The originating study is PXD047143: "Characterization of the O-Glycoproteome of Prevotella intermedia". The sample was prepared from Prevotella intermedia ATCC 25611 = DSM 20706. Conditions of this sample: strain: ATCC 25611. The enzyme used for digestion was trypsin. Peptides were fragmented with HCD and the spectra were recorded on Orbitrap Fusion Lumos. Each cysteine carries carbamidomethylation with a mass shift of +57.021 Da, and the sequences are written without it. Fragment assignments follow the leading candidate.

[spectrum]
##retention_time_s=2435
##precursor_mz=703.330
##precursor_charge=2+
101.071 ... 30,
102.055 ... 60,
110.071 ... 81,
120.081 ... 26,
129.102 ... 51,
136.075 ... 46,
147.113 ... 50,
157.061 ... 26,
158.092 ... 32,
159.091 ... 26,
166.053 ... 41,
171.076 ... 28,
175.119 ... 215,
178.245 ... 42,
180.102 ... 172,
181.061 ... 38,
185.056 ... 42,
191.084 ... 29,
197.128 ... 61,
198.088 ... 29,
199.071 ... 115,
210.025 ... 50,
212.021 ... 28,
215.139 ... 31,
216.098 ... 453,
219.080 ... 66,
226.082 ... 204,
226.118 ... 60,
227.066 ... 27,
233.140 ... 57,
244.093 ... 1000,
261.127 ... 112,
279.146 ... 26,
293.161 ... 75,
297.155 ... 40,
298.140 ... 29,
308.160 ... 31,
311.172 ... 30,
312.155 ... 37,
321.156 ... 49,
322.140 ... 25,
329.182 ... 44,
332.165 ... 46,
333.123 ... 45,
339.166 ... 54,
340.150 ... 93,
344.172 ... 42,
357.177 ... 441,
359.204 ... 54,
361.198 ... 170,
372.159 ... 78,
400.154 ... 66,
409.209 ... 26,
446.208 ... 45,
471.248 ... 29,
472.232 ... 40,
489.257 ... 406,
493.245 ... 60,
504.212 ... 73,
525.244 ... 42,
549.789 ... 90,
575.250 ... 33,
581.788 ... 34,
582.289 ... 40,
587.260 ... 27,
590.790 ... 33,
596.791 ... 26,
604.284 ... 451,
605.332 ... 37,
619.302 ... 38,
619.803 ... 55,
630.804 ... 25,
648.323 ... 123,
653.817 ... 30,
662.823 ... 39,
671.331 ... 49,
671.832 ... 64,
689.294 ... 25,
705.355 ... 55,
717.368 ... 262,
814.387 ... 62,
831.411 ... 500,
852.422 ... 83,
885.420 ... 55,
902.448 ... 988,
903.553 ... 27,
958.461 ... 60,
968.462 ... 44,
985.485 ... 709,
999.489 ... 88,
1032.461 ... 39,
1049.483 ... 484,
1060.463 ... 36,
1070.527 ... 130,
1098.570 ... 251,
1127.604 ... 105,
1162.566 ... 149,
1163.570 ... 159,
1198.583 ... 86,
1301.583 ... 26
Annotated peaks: 175.119 y1 +R; 361.198 y2 +W; 489.257 y3 +Q; 604.284 y4 +D; 717.368 y5 +I; 831.411 y6 +N; 902.448 y7 +A; 1049.483 y8 +M[Oxidation]; 525.244 y8++; 1162.566 y9 +I; 581.788 y9++; 244.093 b2 +NE; 357.177 b3 +I; 504.212 b4 +M[Oxidation]; 575.250 b5 +A; 689.294 b6 +N; 158.092 y1-NH3; 344.172 y2-NH3; 471.248 y3-H2O; 472.232 y3-NH3; 587.260 y4-NH3; 814.387 y6-NH3; 885.420 y7-NH3; 985.485 y8-CH4SO; 1032.461 y8-NH3; 493.245 y8-CH4SO++; 1098.570 y9-CH4SO; 549.789 y9-CH4SO++; 226.082 b2-H2O; 227.066 b2-NH3; 339.166 b3-H2O; 340.150 b3-NH3; 216.098 a2; 329.182 a3; 671.331 prec-CH4SO++; 191.084 int(M[Oxidation]A-CO); 219.080 int(M[Oxidation]A); 261.127 int(IM[Oxidation]); 332.165 int(IM[Oxidation]A); 333.123 int(M[Oxidation]AN); 446.208 int(IM[Oxidation]AN); 101.071 imm(Q); 102.055 imm(E); 159.091 imm(W); 582.289 y9++ 13C; 671.832 prec-CH4SO++ 13C; 1163.570 y9 13C
Proposed peptides:
* NEIM[Oxidation]ANIDQWR (99%)
Mods: oxidation on M4; Molecular formula: C59H92N18O20S; Calculated mass: 1404.6456 Da; Explained intensity: 75%; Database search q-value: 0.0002; Observed mass: 1404.645 Da; Order taken from the database: N1-E2